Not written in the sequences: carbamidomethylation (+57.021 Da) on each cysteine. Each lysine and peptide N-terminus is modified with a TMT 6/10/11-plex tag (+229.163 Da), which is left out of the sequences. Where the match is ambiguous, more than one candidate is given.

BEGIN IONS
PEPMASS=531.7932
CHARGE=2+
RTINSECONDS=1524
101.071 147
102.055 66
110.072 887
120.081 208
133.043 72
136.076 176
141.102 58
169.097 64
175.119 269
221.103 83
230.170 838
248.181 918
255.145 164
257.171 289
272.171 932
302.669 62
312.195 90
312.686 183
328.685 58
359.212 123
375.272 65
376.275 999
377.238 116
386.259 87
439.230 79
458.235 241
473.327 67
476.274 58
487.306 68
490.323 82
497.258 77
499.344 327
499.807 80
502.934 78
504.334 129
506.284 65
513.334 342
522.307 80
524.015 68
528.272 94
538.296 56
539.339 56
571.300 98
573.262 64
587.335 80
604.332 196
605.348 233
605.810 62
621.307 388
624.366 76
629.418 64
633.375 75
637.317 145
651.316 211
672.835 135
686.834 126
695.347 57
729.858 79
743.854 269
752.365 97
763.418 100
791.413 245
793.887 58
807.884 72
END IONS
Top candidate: FIN[Deamidated]GEPR 98%
Molecular formula: C45[13C]4H76N11[15N]O14; Calculated monoisotopic mass: 1061.5708 Da; Precursor error: +0.9 ppm; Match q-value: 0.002; Source protein: M23 family metallopeptidase (DQK91_11900, A0A6P1ZF90); Residues: 198-204; Organism: Oceanidesulfovibrio marinus; Residues the ladder does not order: G4-E5
Assignments: E immonium 102.055; F immonium 120.081; y1 175.119; intact tag 230.170; y2-NH3 255.145; y2 272.171; b1 377.238; y4 458.235; b2 490.323; y5 573.262; b3-H2O 587.335; b3 605.348; a5 763.418; b5 791.413

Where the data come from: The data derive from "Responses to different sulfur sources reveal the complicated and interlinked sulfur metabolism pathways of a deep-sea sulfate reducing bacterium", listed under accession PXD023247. The sample was taken from Oceanidesulfovibrio marinus. Protease: trypsin. Precursors were fragmented using HCD; instrument: Q Exactive Plus.